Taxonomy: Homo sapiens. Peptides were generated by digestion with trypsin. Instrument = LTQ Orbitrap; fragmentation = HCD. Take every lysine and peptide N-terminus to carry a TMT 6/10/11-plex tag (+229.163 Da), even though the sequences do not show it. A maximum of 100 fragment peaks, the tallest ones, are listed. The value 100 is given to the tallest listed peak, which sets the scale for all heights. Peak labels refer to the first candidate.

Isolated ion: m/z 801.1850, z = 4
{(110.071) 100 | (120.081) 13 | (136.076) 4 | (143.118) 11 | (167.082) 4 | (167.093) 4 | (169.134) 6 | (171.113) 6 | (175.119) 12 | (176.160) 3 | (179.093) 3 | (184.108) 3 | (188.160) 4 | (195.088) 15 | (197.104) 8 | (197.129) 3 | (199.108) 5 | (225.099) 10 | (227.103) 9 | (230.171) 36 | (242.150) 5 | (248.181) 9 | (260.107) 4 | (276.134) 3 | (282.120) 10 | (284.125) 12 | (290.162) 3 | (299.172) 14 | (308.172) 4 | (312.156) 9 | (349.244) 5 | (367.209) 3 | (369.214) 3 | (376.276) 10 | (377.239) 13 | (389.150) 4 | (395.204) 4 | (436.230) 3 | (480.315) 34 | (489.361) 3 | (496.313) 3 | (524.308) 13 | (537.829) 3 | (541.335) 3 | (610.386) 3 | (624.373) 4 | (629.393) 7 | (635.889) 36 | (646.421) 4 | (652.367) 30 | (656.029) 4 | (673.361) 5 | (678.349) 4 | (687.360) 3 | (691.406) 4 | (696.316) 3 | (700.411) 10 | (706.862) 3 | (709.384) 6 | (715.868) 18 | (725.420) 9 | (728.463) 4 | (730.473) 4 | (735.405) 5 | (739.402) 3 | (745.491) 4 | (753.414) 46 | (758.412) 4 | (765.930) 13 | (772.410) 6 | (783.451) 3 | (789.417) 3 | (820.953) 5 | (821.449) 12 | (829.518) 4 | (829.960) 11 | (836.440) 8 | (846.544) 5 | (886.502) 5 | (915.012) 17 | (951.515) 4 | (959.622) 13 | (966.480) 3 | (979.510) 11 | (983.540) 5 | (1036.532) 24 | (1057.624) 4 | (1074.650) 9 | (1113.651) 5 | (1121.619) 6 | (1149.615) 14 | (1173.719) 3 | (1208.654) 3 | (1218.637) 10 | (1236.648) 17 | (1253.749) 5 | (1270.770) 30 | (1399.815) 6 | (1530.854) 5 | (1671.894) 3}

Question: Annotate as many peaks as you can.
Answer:
y1+	175.119
y3+	646.421
y4+	745.491
y5+	846.544
y6+	959.622
y6++	480.315
y7+	1074.650
y7++	537.829
y8+	1173.719
y9+	1270.770
y9++	635.889
y10+	1399.815
y10++	700.411
y11+	1530.854
y11++	765.930
y12++	829.960
y13++	886.502
y14++	915.012
y15++	983.540
y15+++	656.029
b1+	377.239
b2+	524.308
b3+	652.367
b4+	753.414
b6+	979.510
b7+	1036.532
b8+	1149.615
b9+	1236.648
b10++	687.360
b11++	715.868
b12++	772.410
b13++	836.440
b15++	966.480
y3-NH3+	629.393
y4-NH3+	728.463
y5-NH3+	829.518
y7-NH3+	1057.624
y9-NH3+	1253.749
y10-H2O++	691.406
y12-H2O++	820.953
y12-NH3++	821.449
b4-H2O+	735.405
b9-H2O+	1218.637
b10-H2O++	678.349
b11-H2O++	706.862
a1+	349.244
a2+	496.313
a3+	624.373
a4+	725.420
a6+	951.515
a8+	1121.619
a9+	1208.654
GL-CO internal	143.118
HG-CO internal	167.093
PV-CO internal	169.134
GL internal	171.113
HG internal	195.088
SH-CO internal	197.104
PV internal	197.129
TP internal	199.108
SH internal	225.099
PE internal	227.103
IQ internal	242.150
QM internal	260.107
FQ internal	276.134
SHG internal	282.120
PEG internal	284.125
GIQ internal	299.172
HGI internal	308.172
PVD internal	312.156
QME internal	389.150
GLSH internal	395.204
HGIQ internal	436.230
imm. H	110.071
imm. F	120.081
whole tag	230.171

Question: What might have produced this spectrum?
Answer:
1) FFQTPEGLSHGIQMEPVDLTVNKR, very high